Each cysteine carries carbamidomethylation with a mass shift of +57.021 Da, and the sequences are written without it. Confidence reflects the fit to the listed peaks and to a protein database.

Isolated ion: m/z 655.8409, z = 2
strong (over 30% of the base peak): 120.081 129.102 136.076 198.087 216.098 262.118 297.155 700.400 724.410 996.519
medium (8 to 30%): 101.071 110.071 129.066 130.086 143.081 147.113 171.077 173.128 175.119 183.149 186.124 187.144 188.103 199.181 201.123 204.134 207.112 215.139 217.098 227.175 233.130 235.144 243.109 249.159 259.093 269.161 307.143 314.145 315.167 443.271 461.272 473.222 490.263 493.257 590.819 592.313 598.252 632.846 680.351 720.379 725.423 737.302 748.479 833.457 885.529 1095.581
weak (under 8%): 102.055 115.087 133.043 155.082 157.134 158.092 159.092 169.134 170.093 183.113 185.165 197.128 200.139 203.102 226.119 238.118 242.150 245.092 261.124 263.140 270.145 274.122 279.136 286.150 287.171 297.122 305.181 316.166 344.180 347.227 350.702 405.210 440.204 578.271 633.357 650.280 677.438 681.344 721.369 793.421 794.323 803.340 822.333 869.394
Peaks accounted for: y1 +K 147.11 | y3 +SL 347.23 | y4 +N 461.27 | y5 +M 592.31 | y7 +LQ 833.46 | y8 +Y 996.52 | y9 +V 1095.58 | b2 +NT 216.10 | b3 +V 315.17 | y1-H2O 129.10 | y1-NH3 130.09 | b2-H2O 198.09 | b3-H2O 297.16 | a2 188.10 | a3 287.17 | Q immonium 101.07 | Y immonium 136.08
Best hit: NTVYLQMNSLK (99%)
Modified residues: none; Elemental formula: C57H95N15O18S; Monoisotopic mass: 1309.6700 Da; Precursor mass error: -2.1 ppm; Explained intensity: 33%; Cleavages seen: 7 of 10; From protein: IgH variable region (A0A291NGX5); Protein positions: 96-106; Precursor neutral mass: 1309.667 Da; Residues the ladder does not order: N1-T2, L5-Q6, S9-L10

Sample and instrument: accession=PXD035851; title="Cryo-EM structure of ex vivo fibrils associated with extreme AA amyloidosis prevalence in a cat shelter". Sample: Felis catus. Recorded for this sample: strain: domestic short hair; material: kidney; health: AA amyloidosis with renal failure; setting: animal shelter. Digestion: trypsin. MS/MS on Q Exactive, fragmentation by HCD.